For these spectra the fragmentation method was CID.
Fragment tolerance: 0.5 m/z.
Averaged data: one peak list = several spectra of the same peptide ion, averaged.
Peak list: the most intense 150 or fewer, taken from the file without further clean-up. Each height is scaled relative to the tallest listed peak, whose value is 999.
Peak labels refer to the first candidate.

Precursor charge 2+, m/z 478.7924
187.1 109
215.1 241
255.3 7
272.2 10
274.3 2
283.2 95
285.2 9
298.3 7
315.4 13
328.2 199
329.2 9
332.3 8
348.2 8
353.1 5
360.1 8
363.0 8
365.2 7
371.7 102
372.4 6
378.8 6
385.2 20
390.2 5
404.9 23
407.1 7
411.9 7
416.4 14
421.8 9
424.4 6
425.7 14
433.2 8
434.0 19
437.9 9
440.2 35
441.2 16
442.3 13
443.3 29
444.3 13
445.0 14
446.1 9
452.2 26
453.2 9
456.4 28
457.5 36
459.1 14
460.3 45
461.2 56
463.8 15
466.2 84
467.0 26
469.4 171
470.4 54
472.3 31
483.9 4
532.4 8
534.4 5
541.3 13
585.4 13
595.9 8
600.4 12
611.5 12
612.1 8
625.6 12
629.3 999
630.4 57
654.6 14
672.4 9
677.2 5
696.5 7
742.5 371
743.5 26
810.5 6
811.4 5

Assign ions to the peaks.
{"629.3": "y6", "742.5": "y7", "371.7": "y7²⁺", "215.1": "b2", "328.2": "b3", "187.1": "a2", "630.4": "y6 M+1", "743.5": "y7 M+1"}

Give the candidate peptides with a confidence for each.
TLIPSLANK 0.98

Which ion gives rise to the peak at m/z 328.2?
The peak at m/z 328.2 is assigned to b3, which represents the first 3 residues (TLI), charge 1+.

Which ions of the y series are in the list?
y6 and y7.

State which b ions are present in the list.
b2 and b3.